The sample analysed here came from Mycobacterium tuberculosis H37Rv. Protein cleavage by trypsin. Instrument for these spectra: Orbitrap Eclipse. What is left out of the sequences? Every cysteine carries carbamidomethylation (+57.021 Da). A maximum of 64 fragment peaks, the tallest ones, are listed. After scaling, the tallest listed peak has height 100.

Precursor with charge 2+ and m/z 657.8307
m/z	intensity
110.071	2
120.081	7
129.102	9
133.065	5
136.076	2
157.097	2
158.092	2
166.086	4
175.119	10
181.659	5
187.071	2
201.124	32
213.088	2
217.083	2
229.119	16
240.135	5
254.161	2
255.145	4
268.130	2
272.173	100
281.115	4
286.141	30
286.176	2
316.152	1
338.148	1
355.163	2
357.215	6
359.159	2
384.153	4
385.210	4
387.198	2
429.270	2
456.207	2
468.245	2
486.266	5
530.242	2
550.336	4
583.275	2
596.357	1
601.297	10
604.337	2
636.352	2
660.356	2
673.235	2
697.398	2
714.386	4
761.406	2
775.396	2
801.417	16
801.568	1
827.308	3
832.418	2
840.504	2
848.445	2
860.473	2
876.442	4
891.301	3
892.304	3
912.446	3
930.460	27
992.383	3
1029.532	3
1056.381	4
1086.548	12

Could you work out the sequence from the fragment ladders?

Precursor m/z 657.8307 at 2+ works out to 1313.647 Da neutral mass.

y series (read from the C-terminus; start 19.018, water plus a proton):
y1 175.119: +156.101 = R
y2 272.173: +97.054 = P
y3 387.198: +115.025 = D
y4 486.266: +99.068 = V
y5 601.297: +115.031 = D
y6 714.386: +113.089 = L/I
y7 801.417: +87.031 = S
y8 930.460: +129.043 = E
y9 1029.532: +99.072 = V
y10 1086.548: +57.016 = G
Subtracting the last y ion from MH+: 228.11 = a gap that could be D + L/I, or E + V, or M + P

Series: b; read from: N-terminus; start: a proton (1.007):
b2 229.119: +228.112 = a gap that could be D + L/I, or E + V, or M + P
b3 286.141: +57.022 = G
b4 385.210: +99.069 = V

Together the steps give <228.112>GVESLDVDPR, with each open stretch written as its mass. Each L may be isoleucine.

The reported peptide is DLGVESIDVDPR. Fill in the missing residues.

DL accounts for the 228.112 gap (calc. 228.111).
Its calculated mass is 1313.646 Da, and the precursor gives 1313.647.

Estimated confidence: 99%
Fragment matches: 175.119: y1+; 272.173: y2+; 387.198: y3+; 486.266: y4+; 601.297: y5+; 714.386: y6+; 801.417: y7+; 930.460: y8+; 1029.532: y9+; 1086.548: y10+; 229.119: b2+; 286.141: b3+; 385.210: b4+; 158.092: y1-NH3+; 254.161: y2-H2O+; 255.145: y2-NH3+; 912.446: y8-H2O+; 268.130: b3-H2O+; 583.275: b6-H2O+; 201.124: a2+; 357.215: a4+; 129.102: int GV-CO; 157.097: int GV; 213.088: int DP; 217.083: int ES; 316.152: int VES